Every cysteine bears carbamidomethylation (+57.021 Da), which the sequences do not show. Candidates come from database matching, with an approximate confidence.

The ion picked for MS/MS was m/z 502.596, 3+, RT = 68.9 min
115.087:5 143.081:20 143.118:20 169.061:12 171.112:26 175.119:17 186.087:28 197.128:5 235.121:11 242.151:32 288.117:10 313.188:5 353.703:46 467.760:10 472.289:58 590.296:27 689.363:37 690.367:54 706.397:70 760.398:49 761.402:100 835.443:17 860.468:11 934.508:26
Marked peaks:
- y1, 175.119
- y4, 472.289
- y6, 706.397
- y6 2+, 353.703
- y7, 835.443
- y8, 934.508
- y8 2+, 467.760
- b2, 186.087
- y6-NH3, 689.363
- b2-NH3, 169.061
- internal-AV-CO, 143.118
- internal-AV, 171.112
- internal-PH, 235.121
- internal-TDA, 288.117
Proposed peptide: ANTDAVVEPHPSIR
Reliability: good
Intensity explained: 56% | Backbone bonds with an ion: 6 of 13 | Protein match: Ribonucleoside-diphosphate reductase (nrdA, Q88NM8) | Residues: 136-149 | Species: Pseudomonas putida | Residues the ladder does not order: A1-N2, T3-V6, P9-H10, P11-I13

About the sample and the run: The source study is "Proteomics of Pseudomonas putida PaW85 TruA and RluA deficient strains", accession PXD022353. The sample comes from Pseudomonas putida KT2440. The sample: strain: PaW85 (KT2440 isogenic); material: whole cells; genotype: wild type; medium: M9 glucose + casamino acids; time: mid-log phase. Proteolytic enzyme: trypsin. Recorded on LTQ Orbitrap XL.